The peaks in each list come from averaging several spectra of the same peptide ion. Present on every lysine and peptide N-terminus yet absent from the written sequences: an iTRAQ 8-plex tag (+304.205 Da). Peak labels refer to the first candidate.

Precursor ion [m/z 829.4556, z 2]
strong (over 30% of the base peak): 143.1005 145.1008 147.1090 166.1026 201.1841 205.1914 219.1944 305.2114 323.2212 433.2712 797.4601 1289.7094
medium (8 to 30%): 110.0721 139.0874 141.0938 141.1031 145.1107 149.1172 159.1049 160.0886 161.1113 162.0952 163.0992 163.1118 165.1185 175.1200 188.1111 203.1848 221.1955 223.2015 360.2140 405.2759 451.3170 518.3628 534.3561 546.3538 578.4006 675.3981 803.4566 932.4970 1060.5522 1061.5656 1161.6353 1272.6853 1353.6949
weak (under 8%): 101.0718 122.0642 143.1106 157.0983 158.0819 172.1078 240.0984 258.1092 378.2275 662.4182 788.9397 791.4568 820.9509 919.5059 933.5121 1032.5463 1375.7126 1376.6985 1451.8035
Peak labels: y_1 = 451.3170 | b_1 = 433.2712 | b_2 = 546.3538 | b_3 = 675.3981 | b_4 = 803.4566 | b_5 = 932.4970 | b_6 = 1060.5522 | y_2-CH4SO = 534.3561 | y_3-CH4SO = 662.4182 | y_4-CH4SO = 791.4568 | y_5-CH4SO = 919.5059 | y_7-CH4SO = 1161.6353 | a_1 = 405.2759 | a_2 = 518.3628 | a_6 = 1032.5463 | precursor-CH4SO 2+ = 797.4601 | precursor-NH3 2+ = 820.9509 | imm(Q) = 101.0718 | tag ion = 305.2114 | b_5 13C = 933.5121 | b_6 13C = 1061.5656
Assignment: QLEQEQM[Oxidation]K (99%)
Mods: oxidation on M7
Calculated monoisotopic mass: 1656.8966 Da
Source protein: Large ribosomal subunit protein bL19 (rplS, P0A7K6)
Residues: 7-14
Taxon: Escherichia coli
Residues the ladder does not order: none

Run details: Sample species: Escherichia coli. Fragmentation was carried out by HCD.